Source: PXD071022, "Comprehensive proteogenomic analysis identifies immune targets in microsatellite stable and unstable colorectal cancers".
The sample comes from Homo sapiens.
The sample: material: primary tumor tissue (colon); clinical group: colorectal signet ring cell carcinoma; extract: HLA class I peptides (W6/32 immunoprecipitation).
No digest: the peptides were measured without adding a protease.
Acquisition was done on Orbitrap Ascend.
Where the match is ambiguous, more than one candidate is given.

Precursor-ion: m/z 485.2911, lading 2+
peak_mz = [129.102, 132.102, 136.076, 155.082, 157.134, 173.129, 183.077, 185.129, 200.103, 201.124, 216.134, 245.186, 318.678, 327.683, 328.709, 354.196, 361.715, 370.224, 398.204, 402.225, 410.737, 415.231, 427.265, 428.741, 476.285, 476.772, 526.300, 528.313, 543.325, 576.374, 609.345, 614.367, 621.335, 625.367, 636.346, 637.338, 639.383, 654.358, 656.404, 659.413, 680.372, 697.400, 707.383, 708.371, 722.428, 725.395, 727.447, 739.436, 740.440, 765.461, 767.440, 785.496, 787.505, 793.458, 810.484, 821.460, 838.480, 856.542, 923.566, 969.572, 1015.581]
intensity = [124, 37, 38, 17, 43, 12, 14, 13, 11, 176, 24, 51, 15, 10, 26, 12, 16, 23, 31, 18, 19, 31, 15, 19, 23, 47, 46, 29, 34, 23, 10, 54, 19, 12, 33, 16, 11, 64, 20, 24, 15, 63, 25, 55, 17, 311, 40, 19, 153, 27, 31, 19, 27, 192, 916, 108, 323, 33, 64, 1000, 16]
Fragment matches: 132.10 -> y1 | 245.19 -> y2 | 659.41 -> y6 | 787.51 -> y7 | 183.08 -> b2 | 398.20 -> b4 | 526.30 -> b5 | 654.36 -> b6 | 327.68 -> b6++ | 725.40 -> b7 | 838.48 -> b8 | 636.35 -> b6-H2O | 318.68 -> b6-H2O++ | 707.38 -> b7-H2O | 708.37 -> b7-NH3 | 354.20 -> b7-H2O++ | 821.46 -> b8-NH3 | 410.74 -> b8-H2O++ | 155.08 -> a2 | 697.40 -> a7 | 810.48 -> a8 | 476.29 -> p-H2O++ | 969.57 -> p | 415.23 -> int. SKQA
Putative IDs:
- (pyro)-QAKSKQAIL [very strong]
Modified residues: cyclisation to pyroglutamate on the N-terminus
Formula: C43H76N12O13
Monoisotopic mass: 968.5655 Da
Precursor mass error: +2.2 ppm
Intensity explained: 69%
Bond coverage: 7 of 8
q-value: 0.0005
Taxon: Homo sapiens
Neutral mass: 968.568 Da